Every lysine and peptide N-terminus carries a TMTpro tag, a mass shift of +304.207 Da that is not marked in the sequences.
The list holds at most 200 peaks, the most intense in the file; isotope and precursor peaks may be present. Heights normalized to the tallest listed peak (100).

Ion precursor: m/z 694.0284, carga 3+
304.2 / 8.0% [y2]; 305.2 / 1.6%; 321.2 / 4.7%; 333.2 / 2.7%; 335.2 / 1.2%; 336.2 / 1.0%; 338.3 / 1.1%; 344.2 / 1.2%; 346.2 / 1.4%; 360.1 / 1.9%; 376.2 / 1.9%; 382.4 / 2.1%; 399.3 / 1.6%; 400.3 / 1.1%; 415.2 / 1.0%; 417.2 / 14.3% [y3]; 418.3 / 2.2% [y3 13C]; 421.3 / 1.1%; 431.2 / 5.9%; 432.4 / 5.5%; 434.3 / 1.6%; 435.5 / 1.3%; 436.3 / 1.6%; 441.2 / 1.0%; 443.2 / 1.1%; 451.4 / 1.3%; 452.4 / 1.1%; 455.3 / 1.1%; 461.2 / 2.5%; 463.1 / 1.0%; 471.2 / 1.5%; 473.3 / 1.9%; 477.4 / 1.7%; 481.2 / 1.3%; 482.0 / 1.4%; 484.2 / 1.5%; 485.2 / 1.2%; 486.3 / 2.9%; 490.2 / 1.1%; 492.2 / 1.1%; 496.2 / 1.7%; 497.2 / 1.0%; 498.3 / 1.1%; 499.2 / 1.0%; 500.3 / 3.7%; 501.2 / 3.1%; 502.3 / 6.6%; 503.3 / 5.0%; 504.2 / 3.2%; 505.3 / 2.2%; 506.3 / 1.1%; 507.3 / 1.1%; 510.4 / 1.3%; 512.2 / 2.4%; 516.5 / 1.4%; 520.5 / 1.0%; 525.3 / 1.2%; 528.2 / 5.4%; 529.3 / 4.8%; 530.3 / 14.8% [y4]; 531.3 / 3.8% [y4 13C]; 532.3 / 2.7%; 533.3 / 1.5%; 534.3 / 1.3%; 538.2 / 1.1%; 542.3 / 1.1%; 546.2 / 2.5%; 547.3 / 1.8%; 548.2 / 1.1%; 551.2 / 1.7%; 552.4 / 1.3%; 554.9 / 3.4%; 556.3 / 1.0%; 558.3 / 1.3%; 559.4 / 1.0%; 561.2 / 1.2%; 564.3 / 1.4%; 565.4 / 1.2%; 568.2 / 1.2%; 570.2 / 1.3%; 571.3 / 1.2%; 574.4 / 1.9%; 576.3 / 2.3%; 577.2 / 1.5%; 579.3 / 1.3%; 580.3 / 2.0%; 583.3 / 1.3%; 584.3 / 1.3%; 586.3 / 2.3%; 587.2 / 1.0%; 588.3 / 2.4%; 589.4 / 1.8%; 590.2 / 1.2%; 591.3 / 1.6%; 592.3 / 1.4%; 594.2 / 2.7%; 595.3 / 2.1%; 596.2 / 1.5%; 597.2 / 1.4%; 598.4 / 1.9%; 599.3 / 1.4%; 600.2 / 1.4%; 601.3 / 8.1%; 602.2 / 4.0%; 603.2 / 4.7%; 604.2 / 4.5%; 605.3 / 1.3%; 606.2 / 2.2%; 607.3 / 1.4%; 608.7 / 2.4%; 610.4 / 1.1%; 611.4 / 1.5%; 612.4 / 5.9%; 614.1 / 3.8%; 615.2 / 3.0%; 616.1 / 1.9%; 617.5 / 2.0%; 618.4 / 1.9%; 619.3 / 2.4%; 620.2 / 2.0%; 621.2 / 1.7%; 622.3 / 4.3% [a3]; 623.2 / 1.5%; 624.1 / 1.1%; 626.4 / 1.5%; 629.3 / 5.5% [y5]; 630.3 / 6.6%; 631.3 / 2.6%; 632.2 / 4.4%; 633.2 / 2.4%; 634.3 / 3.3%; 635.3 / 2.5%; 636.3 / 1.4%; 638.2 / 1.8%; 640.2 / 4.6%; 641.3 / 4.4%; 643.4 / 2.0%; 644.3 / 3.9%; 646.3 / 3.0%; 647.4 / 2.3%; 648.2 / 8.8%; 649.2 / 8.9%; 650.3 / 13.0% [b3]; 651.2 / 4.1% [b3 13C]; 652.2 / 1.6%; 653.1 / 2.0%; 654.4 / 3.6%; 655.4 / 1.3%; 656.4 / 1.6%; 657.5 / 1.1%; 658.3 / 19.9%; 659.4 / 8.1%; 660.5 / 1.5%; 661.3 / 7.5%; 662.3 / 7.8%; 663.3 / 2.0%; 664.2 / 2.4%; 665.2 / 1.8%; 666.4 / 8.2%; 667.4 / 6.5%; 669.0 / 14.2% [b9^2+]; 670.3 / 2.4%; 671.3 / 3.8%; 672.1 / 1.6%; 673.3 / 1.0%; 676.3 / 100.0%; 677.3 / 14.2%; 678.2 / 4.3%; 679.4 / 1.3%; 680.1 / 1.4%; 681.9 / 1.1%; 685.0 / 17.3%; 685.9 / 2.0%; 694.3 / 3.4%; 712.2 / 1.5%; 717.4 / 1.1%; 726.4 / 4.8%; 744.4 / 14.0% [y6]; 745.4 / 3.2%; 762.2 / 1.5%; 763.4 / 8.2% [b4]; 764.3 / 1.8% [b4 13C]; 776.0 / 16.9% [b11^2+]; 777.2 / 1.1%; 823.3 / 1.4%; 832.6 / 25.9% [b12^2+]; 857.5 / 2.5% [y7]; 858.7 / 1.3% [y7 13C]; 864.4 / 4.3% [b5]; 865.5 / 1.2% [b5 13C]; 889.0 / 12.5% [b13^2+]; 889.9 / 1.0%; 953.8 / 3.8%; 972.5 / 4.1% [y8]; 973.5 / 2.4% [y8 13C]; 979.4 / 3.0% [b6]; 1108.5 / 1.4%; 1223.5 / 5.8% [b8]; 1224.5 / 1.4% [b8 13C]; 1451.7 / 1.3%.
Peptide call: ETDITDEDIDVILER [0.99]
Calculated monoisotopic mass: 2079.0544 Da; Error: +4.3 ppm; Bonds covered: 11 of 14; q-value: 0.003; Protein: Chromatin-remodeling complex ATPase chain Iswi (Iswi, Q24368); Residues: 614-628; Species: Drosophila melanogaster; Observed mass: 2079.063 Da

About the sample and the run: Sample origin: Drosophila melanogaster. Recorded for this sample: material: larval brain; extract: streptavidin pull-down of biotinylated proteins. Digestion: trypsin. Fragment spectra were generated by CID and measured on Orbitrap Fusion Lumos. MS2 resolution: low (0.5 m/z tolerance).